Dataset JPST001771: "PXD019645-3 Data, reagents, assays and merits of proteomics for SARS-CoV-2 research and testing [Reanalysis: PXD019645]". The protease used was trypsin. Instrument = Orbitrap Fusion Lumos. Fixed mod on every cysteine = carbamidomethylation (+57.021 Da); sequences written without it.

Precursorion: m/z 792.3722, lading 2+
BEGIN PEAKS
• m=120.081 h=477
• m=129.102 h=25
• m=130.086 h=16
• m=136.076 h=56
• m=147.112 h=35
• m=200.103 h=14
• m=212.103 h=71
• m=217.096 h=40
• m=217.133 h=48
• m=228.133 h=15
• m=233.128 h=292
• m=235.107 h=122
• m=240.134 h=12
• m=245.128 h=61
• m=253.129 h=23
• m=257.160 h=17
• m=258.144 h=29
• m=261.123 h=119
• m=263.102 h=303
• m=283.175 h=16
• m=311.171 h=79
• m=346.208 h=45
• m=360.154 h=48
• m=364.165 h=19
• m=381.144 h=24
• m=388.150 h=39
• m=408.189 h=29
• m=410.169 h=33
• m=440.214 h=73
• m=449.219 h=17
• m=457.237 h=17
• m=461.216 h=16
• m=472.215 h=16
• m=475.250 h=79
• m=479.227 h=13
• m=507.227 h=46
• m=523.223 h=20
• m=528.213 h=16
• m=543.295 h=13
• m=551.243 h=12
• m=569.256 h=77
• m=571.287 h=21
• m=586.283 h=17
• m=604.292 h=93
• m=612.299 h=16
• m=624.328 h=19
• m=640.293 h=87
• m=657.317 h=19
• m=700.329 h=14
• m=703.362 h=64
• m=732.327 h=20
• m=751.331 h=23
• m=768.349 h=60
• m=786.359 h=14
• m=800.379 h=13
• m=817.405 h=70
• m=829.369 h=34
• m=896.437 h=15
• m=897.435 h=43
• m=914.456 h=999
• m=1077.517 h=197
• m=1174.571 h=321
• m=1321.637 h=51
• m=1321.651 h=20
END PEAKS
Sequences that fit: {"FDFPYPNVEEAQK": "very strong"}
Modified residues: none
Theoretical neutral mass: 1582.7304 Da
Explained intensity: 90%
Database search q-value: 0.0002
Neutral mass: 1582.730 Da
Order not fixed by the main ion series: F1-D2, A11-Q12
Assignments:
120.081	imm F
129.102	y1-H2O
130.086	y1-NH3
136.076	imm Y
147.112	y1
200.103	AQ internal
212.103	PN internal
217.133	FP-CO internal
233.128	PY-CO internal
235.107	a2
245.128	FP internal
257.160	y2-H2O
258.144	y2-NH3
261.123	PY internal
263.102	b2
311.171	PNV internal
346.208	y3
360.154	DFP internal
408.189	FPY internal
410.169	b3
440.214	PNVE internal
449.219	y8-NH3^2+
457.237	y4-H2O
472.215	PYPN internal
475.250	y4
479.227	a4
507.227	b4
569.256	PNVEE internal
571.287	PYPNV internal
586.283	y5-H2O
604.292	y5
640.293	PNVEEA internal
700.329	PYPNVE internal
703.362	y6
800.379	y7-NH3
817.405	y7
896.437	y8-H2O
897.435	y8-NH3
914.456	y8
1077.517	y9
1174.571	y10
1321.637	y11